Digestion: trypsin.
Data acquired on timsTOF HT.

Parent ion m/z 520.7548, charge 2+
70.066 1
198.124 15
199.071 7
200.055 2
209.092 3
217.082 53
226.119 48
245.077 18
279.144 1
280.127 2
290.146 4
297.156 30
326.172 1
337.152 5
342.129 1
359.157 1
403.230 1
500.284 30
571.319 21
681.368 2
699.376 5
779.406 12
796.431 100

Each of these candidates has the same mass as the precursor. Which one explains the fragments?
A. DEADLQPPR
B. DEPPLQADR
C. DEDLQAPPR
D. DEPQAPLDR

DEPQAPLDR, labeled D.

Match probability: 99%
Labelled peaks:
290.15 → y2
403.23 → y3
500.28 → y4
571.32 → y5
699.38 → y6
796.43 → y7
245.08 → b2
342.13 → b3
681.37 → y6-H2O
779.41 → y7-NH3
217.08 → a2
198.12 → int PQ-CO
226.12 → int PQ
297.16 → int PQA
326.17 → int PLD
70.07 → P immonium